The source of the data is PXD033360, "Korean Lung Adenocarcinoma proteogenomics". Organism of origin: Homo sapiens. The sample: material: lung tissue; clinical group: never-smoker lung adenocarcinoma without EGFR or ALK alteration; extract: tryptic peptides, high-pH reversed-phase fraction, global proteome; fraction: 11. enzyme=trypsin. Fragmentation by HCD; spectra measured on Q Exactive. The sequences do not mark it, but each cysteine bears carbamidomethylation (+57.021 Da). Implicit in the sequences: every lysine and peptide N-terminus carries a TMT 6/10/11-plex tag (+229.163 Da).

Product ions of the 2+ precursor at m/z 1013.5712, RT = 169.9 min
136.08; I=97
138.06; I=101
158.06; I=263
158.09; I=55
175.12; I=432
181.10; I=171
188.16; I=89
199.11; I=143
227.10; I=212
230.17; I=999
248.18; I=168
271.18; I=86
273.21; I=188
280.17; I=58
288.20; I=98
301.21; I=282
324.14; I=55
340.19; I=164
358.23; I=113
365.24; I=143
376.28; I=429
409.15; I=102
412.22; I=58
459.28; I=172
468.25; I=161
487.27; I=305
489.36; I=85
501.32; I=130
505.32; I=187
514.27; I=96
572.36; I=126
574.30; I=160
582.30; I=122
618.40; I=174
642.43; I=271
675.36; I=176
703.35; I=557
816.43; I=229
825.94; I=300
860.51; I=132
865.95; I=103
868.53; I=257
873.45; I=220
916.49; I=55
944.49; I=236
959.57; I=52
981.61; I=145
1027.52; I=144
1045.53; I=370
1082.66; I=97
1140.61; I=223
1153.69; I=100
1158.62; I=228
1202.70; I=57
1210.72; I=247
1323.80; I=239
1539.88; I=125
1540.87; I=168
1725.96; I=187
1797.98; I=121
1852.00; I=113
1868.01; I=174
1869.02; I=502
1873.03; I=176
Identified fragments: 175.12 [y(1) +R], 288.20 [y(2) +L], 642.43 [y(5) +LQL], 868.53 [y(7) +PE], 981.61 [y(8) +L], 1082.66 [y(9) +T], 1153.69 [y(10) +A], 1210.72 [y(11) +G], 1323.80 [y(12) +L], 1539.88 [y(14) +SE], 301.21 [b(1) +A], 358.23 [b(2) +G], 487.27 [b(3) +E], 574.30 [b(4) +S], 703.35 [b(5) +E], 816.43 [b(6) +L], 873.45 [b(7) +G], 944.49 [b(8) +A], 1045.53 [b(9) +T], 1158.62 [b(10) +L], 158.09 [y(1)-17], 271.18 [y(2)-17], 1027.52 [b(9)-18], 1140.61 [b(10)-18], 273.21 [a(1)], 459.28 [a(3)], 675.36 [a(5)], 916.49 [a(8)], 199.11 [int. PE-28], 227.10 [int. PE], 340.19 [int. LPE], 468.25 [int. PELQ], 230.17 [cleaved tag], 1540.87 [y(14) iso1]
First choice: AGESELGATLPELQLLR - 0.99
Modifications: only the fixed ones; Error: -1.5 ppm; Matched intensity: 63%; Bonds covered: 13 of 16; Organism: Homo sapiens; Observed mass: 2025.128 Da; Order taken from the database: P11-E12, L13-L15